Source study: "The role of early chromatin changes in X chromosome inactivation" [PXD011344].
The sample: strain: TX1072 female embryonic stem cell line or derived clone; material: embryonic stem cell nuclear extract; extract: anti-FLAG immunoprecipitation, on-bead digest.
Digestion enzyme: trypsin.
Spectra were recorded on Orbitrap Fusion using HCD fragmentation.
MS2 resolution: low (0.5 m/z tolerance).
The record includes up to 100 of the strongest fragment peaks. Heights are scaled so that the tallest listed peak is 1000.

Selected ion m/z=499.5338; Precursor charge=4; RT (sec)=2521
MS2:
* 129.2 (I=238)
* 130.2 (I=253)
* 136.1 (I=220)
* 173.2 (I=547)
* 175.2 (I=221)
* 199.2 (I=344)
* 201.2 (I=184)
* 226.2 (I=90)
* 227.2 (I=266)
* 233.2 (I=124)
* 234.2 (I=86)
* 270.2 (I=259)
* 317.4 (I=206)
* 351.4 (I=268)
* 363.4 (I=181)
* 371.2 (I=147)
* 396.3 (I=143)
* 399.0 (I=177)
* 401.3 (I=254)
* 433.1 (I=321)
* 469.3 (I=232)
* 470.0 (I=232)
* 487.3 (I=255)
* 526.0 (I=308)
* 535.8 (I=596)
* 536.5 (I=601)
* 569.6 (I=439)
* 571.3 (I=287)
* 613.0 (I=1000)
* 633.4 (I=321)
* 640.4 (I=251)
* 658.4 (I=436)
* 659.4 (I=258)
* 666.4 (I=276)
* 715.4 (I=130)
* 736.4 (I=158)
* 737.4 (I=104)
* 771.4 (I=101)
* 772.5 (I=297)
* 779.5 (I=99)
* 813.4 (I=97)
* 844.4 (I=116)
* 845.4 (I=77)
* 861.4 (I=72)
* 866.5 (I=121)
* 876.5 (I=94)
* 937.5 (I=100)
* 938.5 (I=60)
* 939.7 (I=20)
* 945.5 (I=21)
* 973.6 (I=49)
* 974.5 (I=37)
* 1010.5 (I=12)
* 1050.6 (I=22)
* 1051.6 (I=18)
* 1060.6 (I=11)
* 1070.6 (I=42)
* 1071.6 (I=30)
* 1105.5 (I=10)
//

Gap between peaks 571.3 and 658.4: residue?
The peaks are 87.1 apart, matching serine (S) with residue mass 87.0.

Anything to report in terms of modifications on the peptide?
No, none.

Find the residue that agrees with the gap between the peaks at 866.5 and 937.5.
A residue mass of 71.0, that of alanine (A), matches the observed gap of 71.0.

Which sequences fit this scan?
* RLPFGSLSSLASLHKPER (99%)

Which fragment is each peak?
y_1 = 175.2, y_3 = 401.3, y_3(2+) = 201.2, y_5 = 666.4, y_6 = 779.5, y_7 = 866.5, y_8 = 937.5, y_8(2+) = 469.3, y_9 = 1050.6, y_9(2+) = 526.0, y_10(2+) = 569.6, y_11(2+) = 613.0, b_2 = 270.2, b_5 = 571.3, b_6 = 658.4, b_7 = 771.4, b_9 = 945.5, b_6-H2O = 640.4, a_1 = 129.2, y_8+i = 938.5, y_9+i = 1051.6

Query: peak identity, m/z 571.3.
It is b_5 at m/z 571.3: the first 5 residues (RLPFG), charge 1+.

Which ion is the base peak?
The ion y_11(2+) accounts for m/z 613.0: the last 11 residues (SSLASLHKPER), charge 2+.